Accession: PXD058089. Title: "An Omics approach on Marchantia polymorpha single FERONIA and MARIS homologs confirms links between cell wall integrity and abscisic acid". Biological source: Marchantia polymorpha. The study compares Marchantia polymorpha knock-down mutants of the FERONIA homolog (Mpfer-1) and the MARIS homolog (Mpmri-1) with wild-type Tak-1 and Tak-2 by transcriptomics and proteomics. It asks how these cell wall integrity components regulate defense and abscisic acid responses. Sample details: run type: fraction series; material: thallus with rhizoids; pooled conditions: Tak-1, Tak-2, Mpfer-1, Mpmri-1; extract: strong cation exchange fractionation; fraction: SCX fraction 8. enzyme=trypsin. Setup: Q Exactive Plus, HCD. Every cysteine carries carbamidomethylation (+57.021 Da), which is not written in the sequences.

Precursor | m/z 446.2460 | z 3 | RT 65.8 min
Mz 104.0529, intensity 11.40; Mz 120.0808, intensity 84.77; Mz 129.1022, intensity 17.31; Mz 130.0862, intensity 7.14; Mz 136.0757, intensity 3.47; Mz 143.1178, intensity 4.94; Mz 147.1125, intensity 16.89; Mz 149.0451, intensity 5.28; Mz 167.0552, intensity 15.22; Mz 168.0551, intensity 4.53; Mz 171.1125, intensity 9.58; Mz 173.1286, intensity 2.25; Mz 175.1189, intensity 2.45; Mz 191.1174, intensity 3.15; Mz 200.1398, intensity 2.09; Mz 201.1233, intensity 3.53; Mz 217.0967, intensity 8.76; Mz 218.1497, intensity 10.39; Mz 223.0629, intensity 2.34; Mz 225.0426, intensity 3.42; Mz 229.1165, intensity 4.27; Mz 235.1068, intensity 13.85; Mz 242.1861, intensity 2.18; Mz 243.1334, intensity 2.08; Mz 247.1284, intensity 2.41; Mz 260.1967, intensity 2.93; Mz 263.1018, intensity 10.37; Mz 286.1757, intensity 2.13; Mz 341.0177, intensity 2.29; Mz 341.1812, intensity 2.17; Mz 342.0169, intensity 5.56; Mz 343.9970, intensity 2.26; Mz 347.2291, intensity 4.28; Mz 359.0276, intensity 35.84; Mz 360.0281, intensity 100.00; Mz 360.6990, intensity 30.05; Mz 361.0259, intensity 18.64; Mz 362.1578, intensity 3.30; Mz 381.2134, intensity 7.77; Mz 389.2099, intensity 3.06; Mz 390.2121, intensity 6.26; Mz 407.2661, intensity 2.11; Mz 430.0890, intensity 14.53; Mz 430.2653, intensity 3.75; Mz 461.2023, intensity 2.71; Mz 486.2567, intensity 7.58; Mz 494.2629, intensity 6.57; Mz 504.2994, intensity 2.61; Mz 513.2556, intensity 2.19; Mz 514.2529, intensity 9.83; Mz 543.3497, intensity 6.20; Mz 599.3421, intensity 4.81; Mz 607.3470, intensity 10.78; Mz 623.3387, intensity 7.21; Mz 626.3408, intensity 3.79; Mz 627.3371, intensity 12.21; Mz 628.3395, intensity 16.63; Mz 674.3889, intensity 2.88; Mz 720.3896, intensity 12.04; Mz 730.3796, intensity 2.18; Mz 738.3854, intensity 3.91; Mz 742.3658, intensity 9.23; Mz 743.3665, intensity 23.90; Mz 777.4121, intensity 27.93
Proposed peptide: LKEDIMLM[+15.9949]SLK
Confidence: firm, 99%
Lower-ranked matches: nothing close
Chemical formula: C58H105N13O18S2 | Theoretical neutral mass: 1335.7142 Da | Precursor mass error: +1.5 ppm | Precursor neutral mass: 1335.716 Da | Order taken from the database: L1-K2, E3-D4
Ion assignments: 104.0529 is immonium M; 129.1022 is y1-H2O; 130.0862 is y1-NH3; 147.1125 is y1; 242.1861 is b2; 260.1967 is y2; 347.2291 is y3; 430.2653 is y4-CH4SO; 486.2567 is b4; 494.2629 is y4; 543.3497 is y5-CH4SO; 599.3421 is b5; 607.3470 is y5; 674.3889 is y6-CH4SO; 730.3796 is b6; 738.3854 is y6
Likely co-fragmented peptide: IGPSEFLK (2+, m/z 445.75): 171.1125 is b2; 407.2661 is y3; 623.3387 is y5; 720.3896 is y6; 777.4121 is y7